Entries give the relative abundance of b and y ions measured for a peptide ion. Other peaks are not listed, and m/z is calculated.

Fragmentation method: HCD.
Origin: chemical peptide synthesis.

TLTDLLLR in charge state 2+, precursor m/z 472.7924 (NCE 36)
175.1190	294	y1
215.1390	230	b2
288.2030	104	y2
316.1867	12	b3
401.2871	146	y3
431.2137	7	b4
514.3712	670	y4
629.3981	274	y5
730.4457	999	y6
843.5298	43	y7

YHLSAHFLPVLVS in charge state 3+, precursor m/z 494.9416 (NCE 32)
106.0499	122	y1
205.1183	164	y2
301.1295	222	b2
318.2024	5	y3
355.1745	143	b6²⁺
414.2136	65	b3
428.7086	532	b7²⁺
485.2507	999	b8²⁺
501.2456	7	b4
533.7771	814	b9²⁺
572.2827	30	b5
583.3113	579	b10²⁺
639.8533	69	b11²⁺
709.3416	134	b6
856.4100	184	b7
969.4941	611	b8
1066.5469	12	b9
1165.6152	225	b10
1278.6993	36	b11

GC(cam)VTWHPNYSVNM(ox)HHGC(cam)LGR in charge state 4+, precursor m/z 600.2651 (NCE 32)
175.1190	51	y1
218.0594	679	b2
232.1404	17	y2
317.1278	75	b3
350.1714	101	y6²⁺
418.1755	17	b4
418.7008	47	y7²⁺
505.2551	25	y4
549.2400	55	y9²⁺
553.2489	120	y14³⁺
562.2766	338	y5
598.9352	296	y15³⁺
642.2902	77	y11²⁺
660.9617	69	y16³⁺
694.6442	329	y17³⁺
699.3355	240	y6
723.8219	89	y12²⁺
727.6671	471	y18³⁺
780.8434	100	y13²⁺
829.3698	999	y14²⁺
836.3944	121	y7
897.8992	98	y15²⁺
1097.4728	27	y9

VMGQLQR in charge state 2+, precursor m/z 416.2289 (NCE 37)
175.1190	269	y1
231.1162	56	b2
288.1376	5	b3
303.1775	75	y2
416.2616	130	y3
544.3202	63	y4
601.3416	999	y5
732.3821	434	y6

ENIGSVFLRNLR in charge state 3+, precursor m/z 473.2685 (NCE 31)
175.1190	47	y1
244.0928	75	b2
288.2030	7	y2
336.2192	11	y5²⁺
402.2459	9	y3
409.7534	76	y6²⁺
459.2876	92	y7²⁺
502.8036	277	y8²⁺
531.3143	999	y9²⁺
587.8564	276	y10²⁺
644.8779	51	y11²⁺

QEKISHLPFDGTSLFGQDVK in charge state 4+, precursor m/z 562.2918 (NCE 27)
147.1128	69	y1
246.1812	126	y2
258.1085	34	b2
347.1819	286	y6²⁺
361.2082	32	y3
403.7240	47	y7²⁺
418.7349	23	b7²⁺
489.2667	54	y4
546.2882	689	y5
583.2932	18	y16³⁺
598.3090	30	b10²⁺
626.8196	77	b11²⁺
677.3435	110	b12²⁺
693.3566	999	y6
705.8486	30	y13²⁺
720.8595	367	b13²⁺
777.4016	207	b14²⁺
806.4407	94	y7
836.4625	49	b7
893.4727	55	y8

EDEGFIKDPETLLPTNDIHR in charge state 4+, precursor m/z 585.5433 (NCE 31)
175.1190	91	y1
245.0768	90	b2
284.8156	27	y7³⁺
312.1779	91	y2
327.6695	15	y5²⁺
374.1194	20	b3
378.1934	41	y6²⁺
425.2619	115	y3
426.7198	999	y7²⁺
469.2527	27	y12³⁺
483.2618	185	y8²⁺
540.2889	84	y4
550.2933	12	y14³⁺
578.2093	24	b5
590.3276	29	y10²⁺
631.2828	23	b11²⁺
654.3318	207	y5
654.8489	8	y11²⁺
703.3754	23	y12²⁺
737.3745	19	y19³⁺
755.3795	231	y6
824.9363	6	y14²⁺
852.4323	894	y7
934.4153	29	b8
965.5163	65	y8
983.5233	10	y17²⁺
1031.4680	10	b9
1078.6003	11	y9
1160.5106	9	b10
1179.6481	7	y10
1261.5583	23	b11
1374.6423	10	b12

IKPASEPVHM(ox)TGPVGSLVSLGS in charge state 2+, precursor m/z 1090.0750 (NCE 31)
163.0713	140	y2
242.1863	752	b2
276.1554	192	y3
363.1874	315	y4
462.2558	250	y5
575.3399	81	y6
626.3508	360	b6
632.8214	123	b12²⁺
728.8768	86	y15²⁺
730.8820	574	b14²⁺
759.3927	209	b15²⁺
802.9087	751	b16²⁺
818.4618	182	y9
822.4720	209	b8
859.4507	945	b17²⁺
885.4406	139	y18²⁺
908.9849	999	b18²⁺
915.5146	101	y10
952.5009	766	b19²⁺
959.5309	348	b9
969.4855	464	y20²⁺
972.5360	173	y11
1009.0430	279	b20²⁺
1033.5330	75	y21²⁺
1037.5537	183	b21²⁺
1106.5663	129	b10
1264.6354	192	b12
1357.6780	241	y14
1460.7566	392	b14
1517.7781	81	b15
1553.7992	226	y16
1604.8101	85	b16
1717.8942	173	b17
1937.9637	126	y20